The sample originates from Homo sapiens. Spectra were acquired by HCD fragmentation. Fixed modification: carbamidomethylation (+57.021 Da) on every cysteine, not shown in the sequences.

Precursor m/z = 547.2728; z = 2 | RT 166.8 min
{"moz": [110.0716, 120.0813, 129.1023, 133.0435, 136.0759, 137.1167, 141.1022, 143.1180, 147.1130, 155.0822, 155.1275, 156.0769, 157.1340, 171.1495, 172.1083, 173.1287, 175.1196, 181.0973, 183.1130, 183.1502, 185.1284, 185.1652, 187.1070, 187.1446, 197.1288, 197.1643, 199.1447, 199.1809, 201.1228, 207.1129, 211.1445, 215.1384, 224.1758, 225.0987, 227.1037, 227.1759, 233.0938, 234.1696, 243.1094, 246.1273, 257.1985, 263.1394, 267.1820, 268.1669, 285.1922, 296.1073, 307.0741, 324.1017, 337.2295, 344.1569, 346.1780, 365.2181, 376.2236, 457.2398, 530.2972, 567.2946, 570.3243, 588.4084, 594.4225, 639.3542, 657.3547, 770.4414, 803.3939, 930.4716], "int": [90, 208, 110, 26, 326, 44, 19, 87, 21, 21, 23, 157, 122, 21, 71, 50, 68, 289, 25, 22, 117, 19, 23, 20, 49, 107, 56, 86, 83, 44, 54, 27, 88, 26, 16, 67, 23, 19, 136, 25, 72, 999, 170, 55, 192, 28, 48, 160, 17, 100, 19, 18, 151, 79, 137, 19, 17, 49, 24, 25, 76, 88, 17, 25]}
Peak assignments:
  156.0769 y1
  243.1094 y2
  344.1569 y3
  457.2398 y4
  570.3243 y5
  657.3547 y6
  770.4414 y7
  930.4716 y8
  324.1017 b2
  225.0987 y2-H2O
  296.1073 a2
  110.0716 imm. H
  133.0435 imm. C(cam)
  136.0759 imm. Y
Best match: YCLSILTSH - very high
Modifications: only the fixed ones
Chemical formula: C48H76N12O15S
Calculated mass: 1092.5274 Da
Share of listed intensity explained: 24%
Protein: Elongator complex protein 1 (ELP1, O95163)
Taxon: Homo sapiens
Stretches of unproven order: none